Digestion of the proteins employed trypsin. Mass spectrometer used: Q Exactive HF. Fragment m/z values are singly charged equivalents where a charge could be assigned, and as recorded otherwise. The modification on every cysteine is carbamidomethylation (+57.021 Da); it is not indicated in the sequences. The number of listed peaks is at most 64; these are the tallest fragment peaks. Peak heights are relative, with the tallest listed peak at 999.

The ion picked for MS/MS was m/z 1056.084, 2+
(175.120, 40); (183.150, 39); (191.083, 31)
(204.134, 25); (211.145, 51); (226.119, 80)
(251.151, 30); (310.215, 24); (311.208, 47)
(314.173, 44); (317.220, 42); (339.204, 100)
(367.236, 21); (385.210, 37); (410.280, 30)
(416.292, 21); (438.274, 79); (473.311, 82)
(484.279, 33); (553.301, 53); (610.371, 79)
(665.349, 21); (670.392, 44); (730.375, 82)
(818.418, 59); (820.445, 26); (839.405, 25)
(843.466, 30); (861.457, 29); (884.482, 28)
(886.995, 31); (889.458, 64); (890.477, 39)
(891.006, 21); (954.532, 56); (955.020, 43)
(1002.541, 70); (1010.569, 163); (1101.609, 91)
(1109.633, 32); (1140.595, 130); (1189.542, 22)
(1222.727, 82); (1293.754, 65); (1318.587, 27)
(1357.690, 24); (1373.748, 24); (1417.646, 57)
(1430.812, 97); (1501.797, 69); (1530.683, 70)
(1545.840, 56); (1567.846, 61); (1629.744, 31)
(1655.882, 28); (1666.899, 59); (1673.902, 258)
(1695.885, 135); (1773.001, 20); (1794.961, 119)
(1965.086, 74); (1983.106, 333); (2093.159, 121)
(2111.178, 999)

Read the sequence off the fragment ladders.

The precursor ion at m/z 1056.084 carries charge 2+, so its neutral mass is 2110.153 Da.

The y ions, taken from the C-terminus, build up from water plus a proton (19.018):
y2 204.134: +185.116 = perhaps G + K (order unknown)
y3 317.220: +113.086 = L/I
y4 416.292: +99.072 = V
y5 473.311: +57.019 = G
y6 610.371: +137.060 = H
y? 1010.569: +400.198 = residues left unassigned
y? 1109.633: +99.064 = V
y? 1222.727: +113.094 = L/I
y? 1293.754: +71.027 = A
y? 1430.812: +137.058 = H
y? 1545.840: +115.028 = D
y? 1673.902: +128.062 = perhaps Q, or A + G (order unknown)
y? 1983.106: +309.204 = residues left unassigned
Delta (MH+ - last y): 128.05 = perhaps Q, or A + G (order unknown)

b series, reading in from the N-terminus, initial value a proton (1.007):
b? 226.119: +225.112 = perhaps P + Q (order unknown)
b? 339.204: +113.085 = L/I
b? 438.274: +99.070 = V
b? 818.418: +380.144 = residues left unassigned
b? 889.458: +71.040 = A
b? 1002.541: +113.083 = L/I
b? 1101.609: +99.068 = V
b? 1501.797: +400.188 = residues left unassigned
b? 1695.885: +194.088 = perhaps G + H, or P + P (order unknown)
b? 1794.961: +99.076 = V
b? 1965.086: +170.125 = perhaps A + V, or G + L/I (order unknown)
The last b ion falls 128.06 short of MH+ minus water, which corresponds to K

Between the cleavages of b 226.119 and y 1983.106, by the precursor mass: 97.06 = P
Between the cleavages of b 1965.086 and y 204.134, by the precursor mass: 57.05 = G

From these steps alone: <gap 128.05>PLV<gap 128.062>DHALV<gap 400.188>HGVLGK. L = Leu or Ile.

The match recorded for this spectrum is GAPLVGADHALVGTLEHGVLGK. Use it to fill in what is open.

The gap of 128.05 is GA, calculated 128.059.
The gap of 128.062 is GA, calculated 128.059.
The gap of 400.188 is GTLE, calculated 400.196.
The peptide's calculated mass is 2110.153 Da.

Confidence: 0.99
Identified fragments:
m/z 183.15: internal-PL-CO
m/z 204.13: y2
m/z 211.15: internal-PL
m/z 226.12: b3
m/z 310.22: internal-PLV
m/z 311.21: a4
m/z 317.22: y3
m/z 339.20: b4
m/z 367.24: internal-PLVG
m/z 410.28: a5
m/z 416.29: y4
m/z 438.27: b5
m/z 473.31: y5
m/z 553.30: internal-PLVGAD
m/z 610.37: y6
m/z 818.42: b9
m/z 861.46: a10
m/z 887.00: y18 2+
m/z 889.46: b10
m/z 954.53: b20 2+
m/z 1002.54: b11
m/z 1010.57: y10
m/z 1101.61: b12
m/z 1109.63: y11
m/z 1222.73: y12
m/z 1293.75: y13
m/z 1430.81: y14
m/z 1501.80: b16
m/z 1545.84: y15
m/z 1655.88: y17-H2O
m/z 1673.90: y17
m/z 1695.89: b18
m/z 1794.96: b19
m/z 1965.09: b21
m/z 1983.11: y20
m/z 2111.18: precursor